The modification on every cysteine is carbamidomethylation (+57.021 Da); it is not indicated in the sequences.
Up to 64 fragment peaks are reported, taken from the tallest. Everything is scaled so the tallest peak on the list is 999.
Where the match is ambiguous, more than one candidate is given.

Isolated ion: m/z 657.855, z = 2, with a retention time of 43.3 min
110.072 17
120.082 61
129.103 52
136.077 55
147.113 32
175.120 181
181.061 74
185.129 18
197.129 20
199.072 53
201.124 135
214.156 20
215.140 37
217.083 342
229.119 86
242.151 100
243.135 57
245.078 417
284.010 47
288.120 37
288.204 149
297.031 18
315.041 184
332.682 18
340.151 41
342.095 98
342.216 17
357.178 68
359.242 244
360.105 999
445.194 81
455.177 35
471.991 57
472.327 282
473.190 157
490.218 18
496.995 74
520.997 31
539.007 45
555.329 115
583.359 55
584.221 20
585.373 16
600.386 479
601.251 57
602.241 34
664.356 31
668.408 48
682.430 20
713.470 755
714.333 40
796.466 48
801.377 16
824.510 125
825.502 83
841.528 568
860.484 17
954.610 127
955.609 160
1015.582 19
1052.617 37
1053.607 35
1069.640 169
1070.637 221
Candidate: DEDLQLQLALR picked at isotope +1 (prob. 0.90)
Modifications: none; Formula: C56H96N16O20; Calculated monoisotopic mass: 1312.6987 Da; Intensity explained: 81%; Backbone bonds with an ion: 9 of 10; Protein: Epsin-3 (EPN3, Q9H201); Location: 236-246; Observed mass: 1313.695 Da (M+1 peak); Residues the ladder does not order: D1-E2
Peak labels: 175.120 is y1 | 185.129 is int. LA | 201.124 is int. DL-CO | 214.156 is int. LQ-CO | 217.083 is a2 | 229.119 is int. DL | 242.151 is int. LQ | 245.078 is b2 | 288.204 is y2 | 342.095 is b3-H2O | 342.216 is y3-NH3 | 357.178 is int. DLQ | 359.242 is y3 | 360.105 is b3 | 445.194 is a4 | 455.177 is b4-H2O | 472.327 is y4 | 473.190 is b4 | 583.359 is y5-NH3 | 584.221 is b5-NH3 | 600.386 is y5 | 601.251 is b5 | 713.470 is y6 | 714.333 is b6 | 824.510 is y7-NH3 | 841.528 is y7 | 954.610 is y8 | 955.609 is y8 13C | 1052.617 is y9-NH3 | 1069.640 is y9 | 1070.637 is y9 13C

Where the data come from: Species of origin: Homo sapiens. Protease used: trypsin. Fragmentation technique: HCD.